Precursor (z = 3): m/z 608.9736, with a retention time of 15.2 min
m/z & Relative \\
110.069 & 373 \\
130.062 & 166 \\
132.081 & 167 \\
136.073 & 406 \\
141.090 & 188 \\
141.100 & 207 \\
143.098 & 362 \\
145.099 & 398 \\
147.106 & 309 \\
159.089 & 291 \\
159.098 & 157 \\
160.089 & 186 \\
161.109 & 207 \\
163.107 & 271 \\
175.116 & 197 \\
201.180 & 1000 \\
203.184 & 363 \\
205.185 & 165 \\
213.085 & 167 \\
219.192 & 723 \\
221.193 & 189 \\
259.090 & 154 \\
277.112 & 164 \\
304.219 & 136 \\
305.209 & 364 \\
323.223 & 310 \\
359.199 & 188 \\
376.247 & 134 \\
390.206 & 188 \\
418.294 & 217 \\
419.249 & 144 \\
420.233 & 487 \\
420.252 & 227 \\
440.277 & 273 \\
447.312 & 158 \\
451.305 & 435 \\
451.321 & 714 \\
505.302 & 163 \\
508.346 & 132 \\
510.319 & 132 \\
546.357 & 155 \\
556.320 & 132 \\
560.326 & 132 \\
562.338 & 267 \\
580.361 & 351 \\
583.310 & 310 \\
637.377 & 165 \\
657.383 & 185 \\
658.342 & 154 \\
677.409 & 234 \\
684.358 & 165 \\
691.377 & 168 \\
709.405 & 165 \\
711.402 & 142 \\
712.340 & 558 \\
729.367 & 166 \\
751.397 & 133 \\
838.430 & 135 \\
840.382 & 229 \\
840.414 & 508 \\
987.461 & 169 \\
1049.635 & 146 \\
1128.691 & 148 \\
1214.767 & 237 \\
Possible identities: {"[+304.2054]-DYEQFEEEK[+304.2054]": "99%"}
Modifications: an iTRAQ 8-plex tag on the N-terminus and an iTRAQ 8-plex tag on K9
Calculated mass: 1823.9039 Da
Precursor error: -2.7 ppm
Share of listed intensity explained: 24%
Cleavages seen: 8 of 8
Protein: Structural maintenance of chromosomes protein (Ahy_B02g058606, A0A445AEY8)
Measured neutral mass: 1823.899 Da
Interpreted peaks: 136.073: imm(Y), 420.233: b1, 451.321: y1, 580.361: y2, 583.310: b2, 684.358: a3, 709.405: y3, 712.340: b3, 838.430: y4, 840.414: b4, 987.461: b5

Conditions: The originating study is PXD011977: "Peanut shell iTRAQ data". The sample under study is from Arachis hypogaea. The protease here was trypsin. Note that the instrument was TripleTOF 5600.